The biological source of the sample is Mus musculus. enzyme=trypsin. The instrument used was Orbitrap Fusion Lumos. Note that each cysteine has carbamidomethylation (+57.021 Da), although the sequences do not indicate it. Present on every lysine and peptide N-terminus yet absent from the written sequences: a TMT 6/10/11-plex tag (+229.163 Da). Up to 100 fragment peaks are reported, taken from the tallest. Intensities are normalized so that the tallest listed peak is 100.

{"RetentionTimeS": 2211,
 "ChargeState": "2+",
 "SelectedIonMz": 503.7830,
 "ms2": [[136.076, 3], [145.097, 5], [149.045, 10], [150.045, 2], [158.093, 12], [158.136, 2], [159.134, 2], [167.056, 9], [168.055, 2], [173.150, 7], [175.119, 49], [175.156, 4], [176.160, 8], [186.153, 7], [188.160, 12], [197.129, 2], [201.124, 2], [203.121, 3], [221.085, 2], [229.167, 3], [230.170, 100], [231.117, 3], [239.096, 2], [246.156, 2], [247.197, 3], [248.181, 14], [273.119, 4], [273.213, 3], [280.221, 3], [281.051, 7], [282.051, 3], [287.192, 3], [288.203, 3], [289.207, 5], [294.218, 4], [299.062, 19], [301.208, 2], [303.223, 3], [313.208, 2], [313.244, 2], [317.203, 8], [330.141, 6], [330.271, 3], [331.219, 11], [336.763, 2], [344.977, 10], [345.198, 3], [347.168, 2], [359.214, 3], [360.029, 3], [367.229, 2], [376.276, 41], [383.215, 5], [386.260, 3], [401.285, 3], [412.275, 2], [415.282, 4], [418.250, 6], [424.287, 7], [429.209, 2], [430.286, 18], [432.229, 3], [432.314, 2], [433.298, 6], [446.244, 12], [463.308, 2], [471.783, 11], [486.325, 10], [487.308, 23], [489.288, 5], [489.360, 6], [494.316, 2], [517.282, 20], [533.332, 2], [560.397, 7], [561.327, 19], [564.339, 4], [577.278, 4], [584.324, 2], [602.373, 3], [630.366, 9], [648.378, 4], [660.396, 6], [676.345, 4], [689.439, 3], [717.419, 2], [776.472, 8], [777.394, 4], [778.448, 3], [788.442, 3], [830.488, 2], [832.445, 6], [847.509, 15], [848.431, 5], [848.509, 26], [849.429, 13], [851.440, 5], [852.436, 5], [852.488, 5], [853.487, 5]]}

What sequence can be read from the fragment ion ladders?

The neutral mass calculated from the precursor m/z 503.7830 and charge 2+ is 1005.551 Da.

y series, C-terminal residue first, counted from water plus a proton (19.018):
y1 175.119: +156.101 = R
y3 347.168: +172.049 = a mass that would fit D + G
y5 577.278: +230.110 = a mass that would fit E + T, or M + V
y6 676.345: +99.067 = V
Step from the last y ion to MH+: 330.21 = T with the terminal +229.16

Take a proton (1.007) as the start and read the b series from the N-terminus:
b1 331.219: +330.212 = T with the terminal +229.16
b2 430.286: +99.067 = V
b3 561.327: +131.041 = M
b4 660.396: +99.069 = V
b5 717.419: +57.023 = G
b6 832.445: +115.026 = D
Step from the last b ion to MH+ less water: 156.10 = R

Matched peptide: TVMVGDR. Calculated mass: 1005.548 Da.

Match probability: 99%
Peak assignments:
mz,ion
158.093,y1-NH3
175.119,y1
230.170,tag ion
273.119,y2-NH3
303.223,a1
330.141,y3-NH3
331.219,b1
347.168,y3
412.275,b2-H2O
429.209,y4-NH3
430.286,b2
533.332,a3
561.327,b3
577.278,y5
660.396,b4
676.345,y6
717.419,b5
832.445,b6